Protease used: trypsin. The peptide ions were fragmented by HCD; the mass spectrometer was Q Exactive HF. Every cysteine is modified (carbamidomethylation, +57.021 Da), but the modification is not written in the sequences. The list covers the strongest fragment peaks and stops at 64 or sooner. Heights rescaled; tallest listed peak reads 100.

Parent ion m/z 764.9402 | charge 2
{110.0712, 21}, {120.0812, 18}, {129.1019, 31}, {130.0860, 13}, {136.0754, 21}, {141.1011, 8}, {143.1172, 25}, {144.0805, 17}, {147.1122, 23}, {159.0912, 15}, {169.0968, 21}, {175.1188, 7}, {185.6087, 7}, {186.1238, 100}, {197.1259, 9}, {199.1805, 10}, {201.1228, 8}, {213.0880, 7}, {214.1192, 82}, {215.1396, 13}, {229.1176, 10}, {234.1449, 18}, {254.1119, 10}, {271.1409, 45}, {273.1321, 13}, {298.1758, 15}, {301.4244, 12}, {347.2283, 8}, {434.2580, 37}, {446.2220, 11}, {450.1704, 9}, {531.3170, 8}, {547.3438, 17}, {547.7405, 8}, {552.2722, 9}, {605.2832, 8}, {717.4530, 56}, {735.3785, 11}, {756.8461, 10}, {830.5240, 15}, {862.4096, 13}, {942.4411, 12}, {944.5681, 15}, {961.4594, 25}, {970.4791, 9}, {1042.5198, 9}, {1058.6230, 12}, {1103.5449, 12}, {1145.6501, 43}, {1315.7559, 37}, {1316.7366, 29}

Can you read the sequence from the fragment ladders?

Since the precursor at m/z 764.9402 has charge 2+, its neutral mass is 1527.866 Da.

Reading from the C-terminal end, the y series starts at water plus a proton (19.018):
y1 147.1122: +128.0944 = K
y2 234.1449: +87.0327 = S
y3 347.2283: +113.0834 = L/I
y4 434.2580: +87.0297 = S
y5 547.3438: +113.0858 = L/I
y7 717.4530: +170.1092 = a gap that may be A + V, or G + L/I (this step gives no order)
y8 830.5240: +113.0710 = L/I
y9 944.5681: +114.0441 = N
y10 1058.6230: +114.0549 = N
y11 1145.6501: +87.0271 = S
y13 1315.7559: +170.1058 = a gap that may be A + V, or G + L/I (this step gives no order)
Step from the last y ion to MH+: 213.12 = a gap that may be G + R, or N + V (this step gives no order)

Start at 1.007 (a proton) and follow the b series from the N-terminus:
b2 214.1192: +213.1119 = a gap that may be G + R, or N + V (this step gives no order)
b3 271.1409: +57.0217 = G

Between the cleavages of b 271.1409 and y 1145.6501, by the precursor mass: 113.09 = L/I

Sequence with mass gaps: <gap 213.1119>GLSNNL<gap 170.1092>LSLSK. Leu and Ile weigh the same, so both are written L.

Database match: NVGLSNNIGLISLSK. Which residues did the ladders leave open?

- NV: calculated 213.111, observed 213.1119
- GL: calculated 170.106, observed 170.1092
Peptide mass: 1527.862 Da (calculated).

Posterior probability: 99%
Fragment ions: 129.1019 is y1-H2O, 130.0860 is y1-NH3, 147.1122 is y1, 186.1238 is a2, 201.1228 is int(LS), 214.1192 is b2, 234.1449 is y2, 254.1119 is b3-NH3, 271.1409 is b3, 347.2283 is y3, 434.2580 is y4, 547.3438 is y5, 717.4530 is y7, 830.5240 is y8, 944.5681 is y9, 1058.6230 is y10, 1145.6501 is y11, 1315.7559 is y13